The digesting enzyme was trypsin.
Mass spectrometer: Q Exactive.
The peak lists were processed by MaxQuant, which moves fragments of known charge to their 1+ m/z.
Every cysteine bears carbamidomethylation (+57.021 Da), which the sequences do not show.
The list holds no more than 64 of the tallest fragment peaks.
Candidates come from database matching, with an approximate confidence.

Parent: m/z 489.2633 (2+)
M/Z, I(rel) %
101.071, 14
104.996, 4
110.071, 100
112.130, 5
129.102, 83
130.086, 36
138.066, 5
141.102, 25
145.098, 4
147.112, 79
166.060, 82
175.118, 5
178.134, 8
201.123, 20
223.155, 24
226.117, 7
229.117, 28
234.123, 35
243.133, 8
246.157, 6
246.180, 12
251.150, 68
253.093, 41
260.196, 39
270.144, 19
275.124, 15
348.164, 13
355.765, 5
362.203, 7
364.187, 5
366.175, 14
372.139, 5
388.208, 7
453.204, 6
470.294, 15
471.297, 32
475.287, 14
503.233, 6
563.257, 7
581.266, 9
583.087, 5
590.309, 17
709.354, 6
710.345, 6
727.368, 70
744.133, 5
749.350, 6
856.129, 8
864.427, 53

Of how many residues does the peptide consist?
The peptide has 8 residues.

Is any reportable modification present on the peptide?
No, nothing to report.

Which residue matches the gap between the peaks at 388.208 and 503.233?
Observed difference: 115.025. Matching residue: aspartate (D). Residue mass: 115.027.

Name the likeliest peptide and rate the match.
* IHHDLSQK (confidence 0.99)

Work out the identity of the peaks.
- 101.071: imm(Q)
- 110.071: imm(H)
- 129.102: y1-H2O
- 130.086: y1-NH3
- 147.112: y1
- 201.123: internal LS
- 223.155: a2
- 229.117: internal DL
- 251.150: b2
- 253.093: internal HD
- 275.124: internal HH
- 362.203: y3
- 364.187: y6^2
- 366.175: internal HDL
- 388.208: b3
- 453.204: internal HDLS
- 475.287: y4
- 503.233: b4
- 590.309: y5
- 709.354: y6-H2O
- 710.345: y6-NH3
- 727.368: y6
- 864.427: y7

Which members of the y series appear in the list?
y1, y3, y4, y5, y6 and y7.